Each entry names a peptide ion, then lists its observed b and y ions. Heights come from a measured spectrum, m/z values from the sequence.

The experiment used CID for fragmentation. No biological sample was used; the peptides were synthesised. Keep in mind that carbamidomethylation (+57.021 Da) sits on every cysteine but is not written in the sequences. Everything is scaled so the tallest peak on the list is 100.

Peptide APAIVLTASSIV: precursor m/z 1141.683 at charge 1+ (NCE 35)
565.37(4.17) [b6]
577.32(8.33) [y6]
666.42(12.50) [b7]
737.46(33.33) [b8]
824.49(29.17) [b9]
911.52(20.84) [b10]
1024.60(100.00) [b11]

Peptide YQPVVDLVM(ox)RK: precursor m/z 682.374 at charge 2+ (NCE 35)
292.13(12.00) [b2]
438.75(1.00) [y7^2+]
450.25(2.00) [y3]
488.25(2.00) [b4]
536.81(100.00) [y9^2+]
549.32(2.00) [y4]
587.32(2.00) [b5]
600.84(2.00) [y10^2+]
609.32(2.00) [b10^2+]
662.40(14.00) [y5]
702.35(3.00) [b6]
777.43(7.00) [y6]
876.50(7.00) [y7]
914.50(1.00) [b8]
975.57(2.00) [y8]
1072.62(46.00) [y9]

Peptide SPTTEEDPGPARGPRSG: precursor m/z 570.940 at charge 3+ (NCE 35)
476.26(100.00) [y10^2+]
516.23(1.00) [b5]
533.77(2.00) [y11^2+]
598.29(5.00) [y12^2+]
662.82(6.00) [y13^2+]
713.34(6.00) [y14^2+]
760.30(21.00) [b7]
763.86(6.00) [y15^2+]

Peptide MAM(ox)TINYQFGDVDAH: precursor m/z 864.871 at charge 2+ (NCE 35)
342.14(7.00) [y3]
350.12(3.00) [b3]
441.21(5.00) [y4]
451.17(4.00) [b4]
556.24(5.00) [y5]
564.25(10.00) [b5]
613.26(24.00) [y6]
678.29(7.00) [b6]
760.33(39.99) [y7]
763.83(15.00) [y13^2+]
799.35(4.00) [y14^2+]
841.36(10.00) [b7]
888.38(12.00) [y8]
969.42(8.00) [b8]
1051.45(29.00) [y9]
1116.49(8.00) [b9]
1165.49(100.00) [y10]
1173.51(2.00) [b10]
1278.57(9.00) [y11]
1288.53(5.00) [b11]
1379.62(11.00) [y12]
1387.60(6.00) [b12]
1502.63(3.00) [b13]
1573.67(2.00) [b14]

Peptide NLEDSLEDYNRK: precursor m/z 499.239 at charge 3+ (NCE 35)
228.13(13.40) [b2]
290.66(1.03) [y4^2+]
357.18(1.03) [b3]
412.70(2.06) [y6^2+]
469.24(2.06) [y7^2+]
472.20(1.03) [b4]
512.76(4.12) [y8^2+]
570.27(16.49) [y9^2+]
634.79(100.00) [y10^2+]
691.33(9.28) [y11^2+]

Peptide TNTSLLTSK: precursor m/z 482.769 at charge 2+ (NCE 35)
216.10(46.14) [b2]
234.14(7.69) [y2]
317.15(15.38) [b3]
335.19(23.07) [y3]
375.22(3.85) [y7^2+]
404.18(7.69) [b4]
448.28(19.23) [y4]
517.26(3.85) [b5]
561.36(23.07) [y5]
630.35(7.69) [b6]
648.39(38.45) [y6]
731.39(15.38) [b7]
749.44(100.00) [y7]
818.43(3.85) [b8]

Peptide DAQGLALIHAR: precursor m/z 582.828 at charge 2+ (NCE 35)
175.12(3.00) [y1]
187.07(4.00) [b2]
246.16(13.00) [y2]
315.13(5.00) [b3]
372.15(18.99) [b4]
383.21(58.01) [y3]
397.26(6.00) [y7^2+]
425.77(10.00) [y8^2+]
485.24(18.99) [b5]
489.80(25.00) [y9^2+]
496.30(52.00) [y4]
525.31(28.00) [y10^2+]
556.27(18.01) [b6]
609.38(52.98) [y5]
669.36(22.00) [b7]
680.42(100.00) [y6]
782.44(15.00) [b8]
793.50(18.01) [y7]
850.53(68.02) [y8]
919.50(13.00) [b9]
978.58(4.00) [y9]
990.54(10.00) [b10]

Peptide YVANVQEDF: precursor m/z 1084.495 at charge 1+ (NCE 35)
410.16(1.00) [y3]
448.22(6.00) [b4]
538.21(21.00) [y4]
547.29(37.01) [b5]
637.28(10.00) [y5]
675.35(27.00) [b6]
751.33(15.00) [y6]
804.39(45.00) [b7]
822.36(36.01) [y7]
919.42(100.00) [b8]
921.43(3.00) [y8]

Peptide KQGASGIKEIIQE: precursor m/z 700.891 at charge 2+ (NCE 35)
257.16(6.00) [b2]
276.12(18.01) [y2]
385.22(6.00) [b4]
385.73(4.00) [b8^2+]
389.20(12.00) [y3]
436.76(2.00) [y7^2+]
450.25(2.00) [b9^2+]
472.25(5.00) [b5]
502.29(3.00) [y4]
506.79(10.00) [b10^2+]
529.27(3.00) [b6]
544.30(2.00) [y10^2+]
563.33(26.00) [b11^2+]
572.81(3.00) [y11^2+]
627.36(87.99) [b12^2+]
631.33(3.00) [y5]
636.84(23.00) [y12^2+]
642.36(39.99) [b7]
759.42(22.00) [y6]
770.45(17.00) [b8]
872.51(3.00) [y7]
899.49(11.00) [b9]
929.53(10.00) [y8]
1012.58(50.00) [b10]
1016.56(14.00) [y9]
1087.60(3.00) [y10]
1125.66(100.00) [b11]
1144.62(30.00) [y11]
1253.72(1.00) [b12]
1272.68(8.00) [y12]